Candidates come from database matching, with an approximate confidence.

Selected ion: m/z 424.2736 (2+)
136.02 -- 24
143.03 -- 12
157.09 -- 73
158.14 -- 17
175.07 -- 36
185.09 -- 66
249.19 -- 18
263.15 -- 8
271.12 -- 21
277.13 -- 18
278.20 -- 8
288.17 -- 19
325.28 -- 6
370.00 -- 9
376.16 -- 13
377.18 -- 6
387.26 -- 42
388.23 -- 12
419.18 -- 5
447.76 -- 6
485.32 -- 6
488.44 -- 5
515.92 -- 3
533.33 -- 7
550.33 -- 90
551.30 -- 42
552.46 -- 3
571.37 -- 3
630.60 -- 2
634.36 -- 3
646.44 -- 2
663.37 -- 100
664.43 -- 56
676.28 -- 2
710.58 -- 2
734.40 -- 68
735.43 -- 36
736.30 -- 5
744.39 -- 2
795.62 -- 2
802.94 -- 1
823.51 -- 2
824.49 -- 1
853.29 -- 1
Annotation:
175.07,y1 +R
288.17,y2 +L
387.26,y3 +V
550.33,y4 +Y
663.37,y5 +L
734.40,y6 +A
185.09,b2 +LA
271.12,y2-NH3
533.33,y4-NH3
646.44,y5-NH3
157.09,a2 or y1-H2O
136.02,imm. Y
388.23,y3 isotope
551.30,y4 isotope
664.43,y5 isotope
735.43,y6 isotope
Interpretation: LALYVLR
Match probability: 0.99
Could also be: none
Calculated monoisotopic mass: 846.5327 Da; Precursor mass error: -0.1 ppm; Explained intensity: 81%; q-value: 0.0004; Order taken from the database: none

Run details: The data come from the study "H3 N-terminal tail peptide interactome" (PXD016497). Origin (species): Xenopus laevis. The sample: material: egg extract; extract: biotinylated H3.3 N-terminal tail peptide pull-down, streptavidin beads. The digestion used trypsin. These are HCD spectra acquired on Orbitrap Fusion. The fragment scans are low resolution (about ±0.5 m/z).